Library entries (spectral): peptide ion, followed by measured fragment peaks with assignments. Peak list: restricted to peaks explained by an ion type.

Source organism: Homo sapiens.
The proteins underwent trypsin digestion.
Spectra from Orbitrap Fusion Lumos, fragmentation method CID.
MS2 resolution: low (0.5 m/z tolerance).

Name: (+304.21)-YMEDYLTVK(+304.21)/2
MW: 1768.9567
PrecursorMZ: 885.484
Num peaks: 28
451.28 100 y1
452.30 15 y1 iso1
468.33 31 b1
550.42 40 y2
599.35 19 b2
651.49 51 y3
652.36 12 y3 iso1
728.35 27 b3
764.53 32 y4
843.40 94 b4
844.35 22 b4 iso1
876.71 67 parent-H2O^2+
927.63 68 y5
928.58 26 y5 iso1
1006.44 33 b5
1007.43 12 b5 iso1
1042.57 19 y6
1119.60 63 b6
1120.61 15 b6 iso1
1171.64 22 y7
1202.59 36 b7-H2O
1220.62 37 b7
1221.53 13 b7 iso1
1301.64 54 b8-H2O
1302.68 58 y8
1303.71 13 y8 iso1
1319.78 44 b8
1320.73 12 b8 iso1
Est. probability: 99%